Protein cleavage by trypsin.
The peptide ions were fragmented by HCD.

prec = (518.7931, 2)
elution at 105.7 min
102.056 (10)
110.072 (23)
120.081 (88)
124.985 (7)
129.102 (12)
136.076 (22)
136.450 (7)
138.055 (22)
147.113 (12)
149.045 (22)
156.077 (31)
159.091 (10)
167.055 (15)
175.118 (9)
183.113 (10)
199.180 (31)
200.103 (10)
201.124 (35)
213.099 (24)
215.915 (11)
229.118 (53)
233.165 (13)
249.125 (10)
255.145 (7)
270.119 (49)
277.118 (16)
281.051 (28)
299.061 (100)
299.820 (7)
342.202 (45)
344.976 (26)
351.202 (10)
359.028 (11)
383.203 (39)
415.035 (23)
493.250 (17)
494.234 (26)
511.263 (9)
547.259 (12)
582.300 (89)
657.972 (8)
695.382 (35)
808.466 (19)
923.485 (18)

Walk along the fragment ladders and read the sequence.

Precursor at m/z 518.7931 and 2+, hence neutral mass 1035.572 Da.

y ions: C-terminus first, starting mass water plus a proton (19.018):
y1 156.077: +137.059 = H
y2 213.099: +57.022 = G
y3 270.119: +57.020 = G
y4 383.203: +113.084 = L/I
y5 511.263: +128.060 = Q
y6 582.300: +71.037 = A
y7 695.382: +113.082 = L/I
y8 808.466: +113.084 = L/I
y9 923.485: +115.019 = D
Subtracting the last y ion from MH+: 113.09 = L/I

b ladder, starting at 1.007 for a proton, read from the N-terminus:
b2 229.118: +228.111 = a gap that may be D + L/I, or E + V, or M + P (this step gives no order)
b3 342.202: +113.084 = L/I

The spectrum matches LDLLAQLGGH, whose calculated mass is 1035.571 Da. The mass differences alone cannot distinguish L from I.

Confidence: secure
Annotation: 110.072 -> immonium H; 156.077 -> y1; 200.103 -> int(AQ); 201.124 -> a2; 213.099 -> y2; 229.118 -> b2; 270.119 -> y3; 342.202 -> b3; 383.203 -> y4; 494.234 -> y5-NH3; 511.263 -> y5; 582.300 -> y6; 695.382 -> y7; 808.466 -> y8; 923.485 -> y9